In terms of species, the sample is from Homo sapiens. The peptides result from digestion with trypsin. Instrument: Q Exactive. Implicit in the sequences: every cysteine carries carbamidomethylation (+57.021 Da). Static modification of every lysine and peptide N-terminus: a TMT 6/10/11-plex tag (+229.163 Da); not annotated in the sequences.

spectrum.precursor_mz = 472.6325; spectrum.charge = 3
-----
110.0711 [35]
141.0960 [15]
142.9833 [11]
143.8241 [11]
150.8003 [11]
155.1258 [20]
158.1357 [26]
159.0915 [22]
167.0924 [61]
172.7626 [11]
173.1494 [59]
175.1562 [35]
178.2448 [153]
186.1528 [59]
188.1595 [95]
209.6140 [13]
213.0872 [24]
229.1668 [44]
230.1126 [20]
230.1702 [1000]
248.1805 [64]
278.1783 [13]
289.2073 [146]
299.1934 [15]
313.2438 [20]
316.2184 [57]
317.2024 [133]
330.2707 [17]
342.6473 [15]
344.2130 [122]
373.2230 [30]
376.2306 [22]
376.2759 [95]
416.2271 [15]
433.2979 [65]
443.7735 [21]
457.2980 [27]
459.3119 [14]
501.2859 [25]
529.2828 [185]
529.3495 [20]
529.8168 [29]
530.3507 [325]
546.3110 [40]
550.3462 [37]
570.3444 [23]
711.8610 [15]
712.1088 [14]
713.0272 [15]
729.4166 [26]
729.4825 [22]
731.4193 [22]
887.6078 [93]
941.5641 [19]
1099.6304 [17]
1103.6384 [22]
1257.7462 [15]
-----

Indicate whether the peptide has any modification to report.
Nope.

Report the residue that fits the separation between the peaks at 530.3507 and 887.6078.
The residue mass of lysine (K) with a TMT 6/10/11-plex tag is 357.2579, which matches the gap of 357.2571.

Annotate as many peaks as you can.
230.1702 = cleaved tag, 530.3507 = y3, 529.2828 = b3, 289.2073 = a1, 317.2024 = b1, 376.2759 = y1, 887.6078 = y4, 433.2979 = y2, 550.3462 = y6++, 501.2859 = a3, 570.3444 = internal-PDK, 443.7735 = b4++

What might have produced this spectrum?
SPDKPGK
Probability: 99%
Competing matches: none

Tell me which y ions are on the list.
y1, y2, y3, y4 and y6.